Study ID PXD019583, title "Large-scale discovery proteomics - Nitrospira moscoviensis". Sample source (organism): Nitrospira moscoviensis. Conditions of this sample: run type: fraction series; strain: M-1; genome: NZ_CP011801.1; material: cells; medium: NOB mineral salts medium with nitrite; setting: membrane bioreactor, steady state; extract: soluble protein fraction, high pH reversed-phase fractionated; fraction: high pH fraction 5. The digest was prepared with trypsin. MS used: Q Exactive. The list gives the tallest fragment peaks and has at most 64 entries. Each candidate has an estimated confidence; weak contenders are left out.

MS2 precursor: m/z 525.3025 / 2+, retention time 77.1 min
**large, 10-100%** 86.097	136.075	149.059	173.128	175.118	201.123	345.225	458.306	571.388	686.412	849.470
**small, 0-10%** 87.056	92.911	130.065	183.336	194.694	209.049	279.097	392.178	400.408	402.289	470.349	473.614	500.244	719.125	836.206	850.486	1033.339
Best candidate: SLYDLIAVR, probability 0.99
Formula: C48H80N12O14
Calculated mass: 1048.5917 Da
Share of listed intensity explained: 76%
Cleavages seen: 6 of 8
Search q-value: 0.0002
Identified fragments:
m/z 86.10: imm. L/I
m/z 136.08: imm. Y
m/z 173.13: a2
m/z 175.12: y1
m/z 201.12: b2
m/z 279.10: int YD
m/z 345.23: y3
m/z 392.18: int LYD
m/z 458.31: y4
m/z 571.39: y5
m/z 686.41: y6
m/z 849.47: y7